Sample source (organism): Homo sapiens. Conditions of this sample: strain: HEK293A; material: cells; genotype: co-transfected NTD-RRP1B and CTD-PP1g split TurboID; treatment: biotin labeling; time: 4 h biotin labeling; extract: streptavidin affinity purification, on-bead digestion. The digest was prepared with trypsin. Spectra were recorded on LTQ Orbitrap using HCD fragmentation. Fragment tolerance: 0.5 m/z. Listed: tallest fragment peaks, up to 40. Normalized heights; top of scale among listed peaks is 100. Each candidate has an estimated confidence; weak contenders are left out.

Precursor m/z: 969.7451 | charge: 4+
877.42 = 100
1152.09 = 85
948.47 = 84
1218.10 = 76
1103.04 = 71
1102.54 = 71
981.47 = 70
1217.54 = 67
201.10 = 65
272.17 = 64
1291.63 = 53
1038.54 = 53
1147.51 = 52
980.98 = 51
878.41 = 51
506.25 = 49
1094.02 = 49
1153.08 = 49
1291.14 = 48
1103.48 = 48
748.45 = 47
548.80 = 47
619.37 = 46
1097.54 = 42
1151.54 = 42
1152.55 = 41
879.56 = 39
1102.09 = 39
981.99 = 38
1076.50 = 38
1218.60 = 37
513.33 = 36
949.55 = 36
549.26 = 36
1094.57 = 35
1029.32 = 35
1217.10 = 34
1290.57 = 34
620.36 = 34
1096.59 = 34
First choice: VTPSSKIVGDLAQFMVQNGLSRAEAEAQAEELSFPR
Confidence: strong
Molecular formula: C168H271N47O56S; Matched intensity: 48%; Bonds covered: 15 of 35; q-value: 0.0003; From protein: Pyruvate carboxylase, mitochondrial (PC, P11498); Location: 907-942; Taxon: Homo sapiens; Measured neutral mass: 3874.951 Da; Order taken from the database: V1-T2, P3-L11, A12-Q13, Q17-N18, G19-E26, S33-F34, P35-R36
Fragment matches: y(2)+ (272.17), y(4)+ (506.25), y(5)+ (619.37), y(6)+ (748.45), y(7)+ (877.42), y(8)+ (948.47), y(9)+ (1076.50), y(10)+ (1147.51), y(18)++ (981.47), y(20)++ (1102.09), y(21)++ (1151.54), y(22)++ (1217.54), y(23)++ (1290.57), b(2)+ (201.10), b(11)+ (1097.54), b(11)++ (549.26), y(7)+ M+1 (878.41), y(8)+ M+1 (949.55)